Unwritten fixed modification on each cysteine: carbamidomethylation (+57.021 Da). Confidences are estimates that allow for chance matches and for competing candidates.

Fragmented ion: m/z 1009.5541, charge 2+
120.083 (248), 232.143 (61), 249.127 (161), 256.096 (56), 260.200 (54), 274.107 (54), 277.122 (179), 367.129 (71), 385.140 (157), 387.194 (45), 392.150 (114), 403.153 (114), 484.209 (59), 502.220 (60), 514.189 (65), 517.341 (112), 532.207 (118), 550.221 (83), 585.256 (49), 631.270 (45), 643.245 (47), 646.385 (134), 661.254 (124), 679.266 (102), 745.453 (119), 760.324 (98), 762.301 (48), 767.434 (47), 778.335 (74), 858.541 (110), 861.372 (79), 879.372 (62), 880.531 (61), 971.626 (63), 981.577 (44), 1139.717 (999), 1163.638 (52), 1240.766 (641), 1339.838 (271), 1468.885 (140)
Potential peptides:
- FEDGTEVTPALLVESGIIK 0.99
Mods: none | Calculated monoisotopic mass: 2017.0619 Da | Share of listed intensity explained: 82% | Cleavages seen: 12 of 18 | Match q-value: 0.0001 | From protein: Large ribosomal subunit protein uL15 (rplO, A0AAW9K873) | Organism: Carnobacterium maltaromaticum | Residues whose order the peaks leave open: F1-E2, G4-T5, P9-A10, S15-I17, I18-K19
Fragment assignments: imm F = 120.083; a2 = 249.127; int(DGT-H2O) = 256.096; y2 = 260.200; int(DGT) = 274.107; b2 = 277.122; int(GTEV) = 387.194; b3 = 392.150; int(EDGT) = 403.153; y5 = 517.341; b5-H2O = 532.207; b5 = 550.221; y6 = 646.385; b6-H2O = 661.254; b6 = 679.266; y7 = 745.453; b7-H2O = 760.324; b7 = 778.335; y8 = 858.541; b8-H2O = 861.372; y9 = 971.626; y11 = 1139.717; y12 = 1240.766; y13 = 1339.838; y14 = 1468.885

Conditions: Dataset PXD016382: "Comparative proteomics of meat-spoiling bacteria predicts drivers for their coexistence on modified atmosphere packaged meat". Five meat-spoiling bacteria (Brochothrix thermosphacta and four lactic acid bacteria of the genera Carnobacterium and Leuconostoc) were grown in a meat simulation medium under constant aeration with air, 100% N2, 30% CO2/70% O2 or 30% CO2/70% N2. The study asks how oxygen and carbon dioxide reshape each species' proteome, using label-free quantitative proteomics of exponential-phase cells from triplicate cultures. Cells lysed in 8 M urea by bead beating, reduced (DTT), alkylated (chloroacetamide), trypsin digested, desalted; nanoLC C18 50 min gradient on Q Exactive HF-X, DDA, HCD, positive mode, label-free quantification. Sample details: material: bacterial cells; medium: meat simulation medium; time: exponential growth phase. The digest was prepared with trypsin. MS2 spectra: HCD, acquired on Q Exactive HF-X.